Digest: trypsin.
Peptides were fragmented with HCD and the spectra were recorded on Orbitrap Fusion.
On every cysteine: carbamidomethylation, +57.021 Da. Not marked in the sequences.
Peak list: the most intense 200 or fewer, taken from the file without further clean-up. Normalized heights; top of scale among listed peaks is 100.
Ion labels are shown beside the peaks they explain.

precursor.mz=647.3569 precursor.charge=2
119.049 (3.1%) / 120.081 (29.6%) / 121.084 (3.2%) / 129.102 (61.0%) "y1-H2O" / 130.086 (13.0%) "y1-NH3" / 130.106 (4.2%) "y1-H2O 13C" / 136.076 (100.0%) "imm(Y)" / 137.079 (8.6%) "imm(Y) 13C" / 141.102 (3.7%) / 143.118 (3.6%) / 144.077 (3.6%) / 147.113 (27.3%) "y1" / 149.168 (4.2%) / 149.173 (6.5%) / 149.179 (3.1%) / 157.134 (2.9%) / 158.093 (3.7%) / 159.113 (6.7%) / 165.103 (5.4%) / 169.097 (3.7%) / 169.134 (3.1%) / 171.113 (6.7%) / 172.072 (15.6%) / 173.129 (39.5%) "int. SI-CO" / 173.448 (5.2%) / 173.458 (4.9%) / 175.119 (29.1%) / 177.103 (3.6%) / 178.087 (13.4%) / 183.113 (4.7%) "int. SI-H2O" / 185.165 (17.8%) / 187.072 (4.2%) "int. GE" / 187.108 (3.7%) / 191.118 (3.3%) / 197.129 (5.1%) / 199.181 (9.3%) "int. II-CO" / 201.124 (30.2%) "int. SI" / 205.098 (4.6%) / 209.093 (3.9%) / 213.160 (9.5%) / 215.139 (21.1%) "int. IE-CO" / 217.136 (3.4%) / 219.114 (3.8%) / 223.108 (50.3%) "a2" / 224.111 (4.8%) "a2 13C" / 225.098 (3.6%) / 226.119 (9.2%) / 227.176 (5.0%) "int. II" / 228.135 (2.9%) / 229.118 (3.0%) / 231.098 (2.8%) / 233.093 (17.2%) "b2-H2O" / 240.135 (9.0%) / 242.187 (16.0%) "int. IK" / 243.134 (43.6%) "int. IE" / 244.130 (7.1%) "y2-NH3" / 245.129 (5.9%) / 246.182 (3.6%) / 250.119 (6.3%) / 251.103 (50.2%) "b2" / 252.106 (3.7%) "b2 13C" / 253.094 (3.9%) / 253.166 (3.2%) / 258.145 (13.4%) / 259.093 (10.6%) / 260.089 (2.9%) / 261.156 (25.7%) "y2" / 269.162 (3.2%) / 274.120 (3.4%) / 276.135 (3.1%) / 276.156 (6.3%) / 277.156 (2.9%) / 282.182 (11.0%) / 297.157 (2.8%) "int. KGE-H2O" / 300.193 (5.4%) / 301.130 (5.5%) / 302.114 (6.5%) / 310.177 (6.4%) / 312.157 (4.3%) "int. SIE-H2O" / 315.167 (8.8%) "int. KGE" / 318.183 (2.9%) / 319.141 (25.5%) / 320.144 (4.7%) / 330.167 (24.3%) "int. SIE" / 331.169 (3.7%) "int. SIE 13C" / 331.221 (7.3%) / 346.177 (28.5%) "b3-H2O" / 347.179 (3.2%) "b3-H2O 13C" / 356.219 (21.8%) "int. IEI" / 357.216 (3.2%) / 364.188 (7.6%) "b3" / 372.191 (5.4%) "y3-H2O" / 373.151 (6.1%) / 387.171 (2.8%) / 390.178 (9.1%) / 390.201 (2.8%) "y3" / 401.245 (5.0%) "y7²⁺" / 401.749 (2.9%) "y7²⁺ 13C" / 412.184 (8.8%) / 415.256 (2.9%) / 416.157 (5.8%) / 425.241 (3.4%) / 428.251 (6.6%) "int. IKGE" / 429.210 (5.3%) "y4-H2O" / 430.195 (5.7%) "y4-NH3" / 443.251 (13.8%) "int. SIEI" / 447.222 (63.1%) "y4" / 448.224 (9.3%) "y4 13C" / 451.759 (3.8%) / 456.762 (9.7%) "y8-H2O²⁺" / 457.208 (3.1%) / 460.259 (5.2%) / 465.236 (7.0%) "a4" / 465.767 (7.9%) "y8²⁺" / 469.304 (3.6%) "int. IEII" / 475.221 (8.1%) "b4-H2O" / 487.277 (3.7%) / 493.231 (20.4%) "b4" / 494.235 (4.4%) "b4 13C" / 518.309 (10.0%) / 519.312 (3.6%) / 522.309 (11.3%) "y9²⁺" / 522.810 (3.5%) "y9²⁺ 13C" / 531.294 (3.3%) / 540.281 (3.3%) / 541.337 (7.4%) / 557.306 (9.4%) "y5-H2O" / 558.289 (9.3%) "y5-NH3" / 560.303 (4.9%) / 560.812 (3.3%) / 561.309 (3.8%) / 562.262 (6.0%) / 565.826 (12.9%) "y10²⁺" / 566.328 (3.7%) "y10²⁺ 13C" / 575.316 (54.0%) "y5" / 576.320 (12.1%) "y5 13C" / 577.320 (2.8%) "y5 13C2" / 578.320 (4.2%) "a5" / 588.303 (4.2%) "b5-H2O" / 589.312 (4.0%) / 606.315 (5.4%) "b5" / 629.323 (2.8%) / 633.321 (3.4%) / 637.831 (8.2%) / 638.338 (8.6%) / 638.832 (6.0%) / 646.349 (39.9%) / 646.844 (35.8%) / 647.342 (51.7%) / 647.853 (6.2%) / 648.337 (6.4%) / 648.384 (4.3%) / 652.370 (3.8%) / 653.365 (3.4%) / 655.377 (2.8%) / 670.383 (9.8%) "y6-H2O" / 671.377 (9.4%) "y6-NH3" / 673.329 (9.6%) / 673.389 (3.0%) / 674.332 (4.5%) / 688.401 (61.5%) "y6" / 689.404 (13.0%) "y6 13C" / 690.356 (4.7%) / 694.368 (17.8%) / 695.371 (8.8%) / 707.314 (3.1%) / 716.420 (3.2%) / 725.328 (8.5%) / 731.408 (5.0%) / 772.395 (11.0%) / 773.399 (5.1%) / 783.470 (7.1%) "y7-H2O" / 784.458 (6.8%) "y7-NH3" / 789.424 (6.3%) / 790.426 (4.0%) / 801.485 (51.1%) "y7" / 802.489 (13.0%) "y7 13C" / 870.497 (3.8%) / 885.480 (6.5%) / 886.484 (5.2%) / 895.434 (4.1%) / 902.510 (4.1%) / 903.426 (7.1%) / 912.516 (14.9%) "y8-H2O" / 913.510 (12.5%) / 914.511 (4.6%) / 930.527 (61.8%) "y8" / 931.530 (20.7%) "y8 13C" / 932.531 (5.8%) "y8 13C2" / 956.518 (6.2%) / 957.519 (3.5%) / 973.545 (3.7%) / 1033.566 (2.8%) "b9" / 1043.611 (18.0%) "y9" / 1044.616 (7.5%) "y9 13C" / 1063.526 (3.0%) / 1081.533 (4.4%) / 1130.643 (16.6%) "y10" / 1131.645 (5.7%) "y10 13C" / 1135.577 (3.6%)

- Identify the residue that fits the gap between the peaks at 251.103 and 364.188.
  It works out to 113.085, which fits leucine or isoleucine (L/I) (residue mass 113.084).

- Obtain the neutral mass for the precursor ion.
  1292.699 Da, which is the difference m/z − 1.00728 multiplied by 2.

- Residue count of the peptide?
  11 residues long.

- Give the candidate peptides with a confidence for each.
  * YSIEIIKGENK, probability 0.99